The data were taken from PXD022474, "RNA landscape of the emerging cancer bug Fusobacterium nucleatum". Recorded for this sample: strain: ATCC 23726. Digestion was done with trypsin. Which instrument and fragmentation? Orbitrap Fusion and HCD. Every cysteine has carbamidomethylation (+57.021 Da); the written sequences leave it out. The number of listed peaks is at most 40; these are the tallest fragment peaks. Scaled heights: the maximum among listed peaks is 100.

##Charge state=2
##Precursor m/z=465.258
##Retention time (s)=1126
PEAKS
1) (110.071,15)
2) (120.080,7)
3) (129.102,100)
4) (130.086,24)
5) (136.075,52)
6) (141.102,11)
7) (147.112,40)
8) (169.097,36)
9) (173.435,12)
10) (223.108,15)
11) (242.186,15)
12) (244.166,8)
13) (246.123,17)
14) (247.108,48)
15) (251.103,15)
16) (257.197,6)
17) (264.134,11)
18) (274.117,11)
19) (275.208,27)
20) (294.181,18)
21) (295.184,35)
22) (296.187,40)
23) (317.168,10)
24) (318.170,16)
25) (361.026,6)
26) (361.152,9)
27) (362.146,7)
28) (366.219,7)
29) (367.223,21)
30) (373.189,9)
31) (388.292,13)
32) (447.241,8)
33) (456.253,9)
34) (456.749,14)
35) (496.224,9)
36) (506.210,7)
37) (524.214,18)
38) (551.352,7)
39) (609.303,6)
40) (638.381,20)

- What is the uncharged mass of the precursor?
  928.501 Da; that is (m/z − 1.00728) times 2.

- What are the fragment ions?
  147.112 → y_1
275.208 → y_2
388.292 → y_3
551.352 → y_4
638.381 → y_5
129.102 → y_1-18
130.086 → y_1-17
257.197 → y_2-18
274.117 → b_2-18
361.152 → b_3-18
524.214 → b_4-18
264.134 → a_2
456.253 → prec-18(2+)
456.749 → prec-17(2+)
136.075 → Y immonium

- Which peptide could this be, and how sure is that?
  1. QYSYLKK (prob. 99%)

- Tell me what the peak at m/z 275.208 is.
  At m/z 275.208: y_2, corresponding to the last 2 residues (KK), charge 1+.

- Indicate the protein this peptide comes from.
  DegT/DnrJ/EryC1/StrS aminotransferase family protein (degT, D5RFH1), residues 18 to 24.

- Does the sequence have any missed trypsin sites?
  The enzyme failed to cut after K6, giving a count of 1.